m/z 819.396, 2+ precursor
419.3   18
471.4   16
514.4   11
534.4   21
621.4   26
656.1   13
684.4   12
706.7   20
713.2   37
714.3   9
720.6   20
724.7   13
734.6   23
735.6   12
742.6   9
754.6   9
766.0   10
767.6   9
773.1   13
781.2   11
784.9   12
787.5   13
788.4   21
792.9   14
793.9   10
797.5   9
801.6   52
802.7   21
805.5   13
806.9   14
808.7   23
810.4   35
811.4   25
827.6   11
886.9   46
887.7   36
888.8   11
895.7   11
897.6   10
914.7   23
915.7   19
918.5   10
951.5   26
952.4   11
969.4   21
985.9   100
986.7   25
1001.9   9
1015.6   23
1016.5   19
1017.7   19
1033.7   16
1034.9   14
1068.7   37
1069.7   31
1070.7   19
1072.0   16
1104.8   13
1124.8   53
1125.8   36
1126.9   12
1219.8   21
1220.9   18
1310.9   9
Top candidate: VVEEIGNYLSDPM[Oxidation]R
P(correct): 99%
Next best: -
Modified residues: oxidation on M13
Molecular formula: C70H112N18O25S
Bond coverage: 8 of 13
Order not fixed by the main ion series: E4-I5, G6-N7, P12-R14
Annotation:
419.3   18 = y(3)+
471.4   16 = ?
514.4   11 = ?
534.4   21 = y(4)+
621.4   26 = y(5)+
656.1   13 = y(11)++
684.4   12 = ?
706.7   20 = ?
713.2   37 = ?
714.3   9 = ?
720.6   20 = y(12)++
724.7   13 = ?
734.6   23 = y(6)+
735.6   12 = y(6)+ isotope
742.6   9 = ?
754.6   9 = ?
766.0   10 = ?
767.6   9 = ?
773.1   13 = ?
781.2   11 = ?
784.9   12 = ?
787.5   13 = ?
788.4   21 = ?
792.9   14 = ?
793.9   10 = ?
797.5   9 = ?
801.6   52 = ?
802.7   21 = ?
805.5   13 = ?
806.9   14 = ?
808.7   23 = ?
810.4   35 = precursor-H2O++
811.4   25 = ?
827.6   11 = ?
886.9   46 = ?
887.7   36 = ?
888.8   11 = ?
895.7   11 = ?
897.6   10 = y(7)+
914.7   23 = ?
915.7   19 = ?
918.5   10 = ?
951.5   26 = ?
952.4   11 = ?
969.4   21 = ?
985.9   100 = ?
986.7   25 = ?
1001.9   9 = ?
1015.6   23 = ?
1016.5   19 = ?
1017.7   19 = ?
1033.7   16 = ?
1034.9   14 = ?
1068.7   37 = y(9)+
1069.7   31 = y(9)+ isotope
1070.7   19 = ?
1072.0   16 = ?
1104.8   13 = b(10)+
1124.8   53 = ?
1125.8   36 = ?
1126.9   12 = ?
1219.8   21 = b(11)+
1220.9   18 = b(11)+ isotope
1310.9   9 = y(11)+

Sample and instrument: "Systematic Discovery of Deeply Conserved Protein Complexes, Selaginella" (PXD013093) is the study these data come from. Biological source: Selaginella moellendorffii. Experimental condition: run type: fraction series; material: green tissue; extract: native protein extract, size exclusion chromatography; fraction: SEC fraction 05. The digestion used trypsin. Instrument for these spectra: Orbitrap Fusion Lumos. Fragment tolerance: 0.5 m/z.